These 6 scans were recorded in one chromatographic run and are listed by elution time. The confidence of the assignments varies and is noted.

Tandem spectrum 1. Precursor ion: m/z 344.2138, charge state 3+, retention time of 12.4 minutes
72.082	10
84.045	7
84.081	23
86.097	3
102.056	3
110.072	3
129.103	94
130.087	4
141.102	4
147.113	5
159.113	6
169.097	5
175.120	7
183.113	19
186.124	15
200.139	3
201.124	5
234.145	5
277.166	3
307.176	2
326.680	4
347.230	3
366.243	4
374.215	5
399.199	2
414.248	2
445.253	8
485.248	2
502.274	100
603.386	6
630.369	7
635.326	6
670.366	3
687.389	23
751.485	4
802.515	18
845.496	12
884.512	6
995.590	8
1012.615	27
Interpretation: EVAKKQLSK (very strong, 99%)
Elemental formula: C45H83N13O14 | Calculated mass: 1029.6182 Da | Observed mass: 1029.620 Da
Marked peaks:
m/z 147.113: y1
m/z 234.145: y2
m/z 347.230: y3
m/z 603.386: y5
m/z 366.243: y6^2
m/z 802.515: y7
m/z 129.103: y1-18
m/z 130.087: y1-17
m/z 102.056: a1
m/z 201.124: a2
m/z 72.082: Imm-V
m/z 84.045: Imm-E-18
m/z 84.081: Imm-K-17
m/z 86.097: Imm-L/I

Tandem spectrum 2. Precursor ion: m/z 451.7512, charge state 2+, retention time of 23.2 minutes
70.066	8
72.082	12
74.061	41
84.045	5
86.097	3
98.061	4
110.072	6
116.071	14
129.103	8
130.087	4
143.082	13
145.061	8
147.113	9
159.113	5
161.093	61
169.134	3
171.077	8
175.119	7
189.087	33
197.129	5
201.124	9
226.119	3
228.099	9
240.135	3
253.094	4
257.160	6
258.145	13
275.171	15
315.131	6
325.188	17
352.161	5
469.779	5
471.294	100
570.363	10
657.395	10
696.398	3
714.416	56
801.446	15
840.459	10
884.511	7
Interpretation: TSGSVPVQK (very strong, 99%)
Elemental formula: C38H67N11O14 | Calculated mass: 901.4869 Da | Observed mass: 901.488 Da
Marked peaks:
m/z 147.113: y1
m/z 275.171: y2
m/z 471.294: y4
m/z 570.363: y5
m/z 657.395: y6
m/z 714.416: y7
m/z 801.446: y8
m/z 189.087: b2
m/z 129.103: y1-18
m/z 130.087: y1-17
m/z 257.160: y2-18
m/z 258.145: y2-17
m/z 171.077: b2-18
m/z 228.099: b3-18
m/z 315.131: b4-18
m/z 74.061: a1
m/z 161.093: a2
m/z 145.061: internal-SG
m/z 169.134: internal-VP-28
m/z 197.129: internal-VP
m/z 325.188: internal-PVQ
m/z 70.066: Imm-P
m/z 72.082: Imm-V
m/z 84.045: Imm-Q-17

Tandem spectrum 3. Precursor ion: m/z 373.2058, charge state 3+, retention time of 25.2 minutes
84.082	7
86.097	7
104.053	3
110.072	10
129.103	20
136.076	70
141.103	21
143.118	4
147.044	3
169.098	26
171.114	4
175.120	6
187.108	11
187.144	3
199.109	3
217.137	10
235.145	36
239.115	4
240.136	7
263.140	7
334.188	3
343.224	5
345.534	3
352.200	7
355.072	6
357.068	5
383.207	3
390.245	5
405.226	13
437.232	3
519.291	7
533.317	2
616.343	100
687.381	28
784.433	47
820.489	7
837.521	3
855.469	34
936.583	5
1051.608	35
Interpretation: YVAPAPEKSR (very strong, 99%)
Elemental formula: C50H80N14O15 | Calculated mass: 1116.5928 Da | Observed mass: 1116.596 Da
Marked peaks:
m/z 175.120: y1
m/z 390.245: y3
m/z 519.291: y4
m/z 616.343: y5
m/z 687.381: y6
m/z 784.433: y7
m/z 855.469: y8
m/z 263.140: b2
m/z 235.145: a2
m/z 141.103: internal-AP-28
m/z 143.118: internal-VA-28
m/z 169.098: internal-AP
m/z 171.114: internal-VA
m/z 240.136: internal-APA
m/z 84.082: Imm-K-17
m/z 136.076: Imm-Y

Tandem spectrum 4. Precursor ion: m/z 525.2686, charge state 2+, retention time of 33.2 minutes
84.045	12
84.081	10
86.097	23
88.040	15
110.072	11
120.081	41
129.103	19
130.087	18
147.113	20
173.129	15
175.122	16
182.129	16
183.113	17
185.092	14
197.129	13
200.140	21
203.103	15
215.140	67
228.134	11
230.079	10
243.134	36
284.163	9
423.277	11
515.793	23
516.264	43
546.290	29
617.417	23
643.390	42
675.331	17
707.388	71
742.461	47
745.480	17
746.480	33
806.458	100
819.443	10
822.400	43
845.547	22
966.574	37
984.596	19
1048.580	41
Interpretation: QVFEGSGPTK (strong, 90%)
Elemental formula: C46H72N12O16 | Calculated mass: 1048.5189 Da | Observed mass: 1048.523 Da
Marked peaks:
m/z 147.113: y1
m/z 546.290: y6
m/z 675.331: y7
m/z 822.400: y8
m/z 228.134: b2
m/z 129.103: y1-18
m/z 130.087: y1-17
m/z 200.140: a2
m/z 516.264: parent-18^2
m/z 84.045: Imm-E-18
m/z 84.081: Imm-K-17
m/z 120.081: Imm-F

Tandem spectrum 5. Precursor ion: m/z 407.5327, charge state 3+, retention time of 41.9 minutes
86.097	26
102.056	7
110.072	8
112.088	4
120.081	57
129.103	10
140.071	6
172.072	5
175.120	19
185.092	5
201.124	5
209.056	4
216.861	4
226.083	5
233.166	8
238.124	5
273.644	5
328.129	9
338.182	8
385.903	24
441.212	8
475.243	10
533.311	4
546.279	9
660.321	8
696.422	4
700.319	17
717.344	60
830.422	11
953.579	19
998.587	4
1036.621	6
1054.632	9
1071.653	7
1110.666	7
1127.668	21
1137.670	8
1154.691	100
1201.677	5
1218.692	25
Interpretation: ENFIGNAHYR (very strong, 99%)
Elemental formula: C54H77N17O16 | Calculated mass: 1219.5734 Da | Observed mass: 1219.576 Da
Marked peaks:
m/z 175.120: y1
m/z 338.182: y2
m/z 475.243: y3
m/z 238.124: y3^2
m/z 546.279: y4
m/z 273.644: y4^2
m/z 660.321: y5
m/z 717.344: y6
m/z 830.422: y7
m/z 700.319: y6-17
m/z 226.083: b2-18
m/z 102.056: a1
m/z 172.072: internal-GN
m/z 86.097: Imm-L/I
m/z 110.072: Imm-H
m/z 112.088: Imm-R-17
m/z 120.081: Imm-F

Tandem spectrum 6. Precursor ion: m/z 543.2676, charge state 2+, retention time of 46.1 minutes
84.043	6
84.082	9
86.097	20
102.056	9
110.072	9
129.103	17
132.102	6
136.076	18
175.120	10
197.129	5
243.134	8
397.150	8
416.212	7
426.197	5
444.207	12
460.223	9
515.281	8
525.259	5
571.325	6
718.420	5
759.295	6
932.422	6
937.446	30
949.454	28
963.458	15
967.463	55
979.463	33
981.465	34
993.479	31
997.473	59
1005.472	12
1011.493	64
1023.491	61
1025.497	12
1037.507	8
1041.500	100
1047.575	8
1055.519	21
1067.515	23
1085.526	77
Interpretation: M[+15.9949]SNSFTAIAK (weak, 60%)
Observed mass: 1084.521 Da
Marked peaks:
m/z 129.103: y1-18
m/z 1085.526: parent
m/z 84.082: Imm-K-17
m/z 86.097: Imm-L/I

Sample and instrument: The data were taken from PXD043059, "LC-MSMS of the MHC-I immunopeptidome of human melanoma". The material is from Homo sapiens. Sample details: extract: MHC class I immunoprecipitated peptides. Keep in mind that nobody digested this sample with a protease before measuring it. For these measurements the instrument was orbitrap.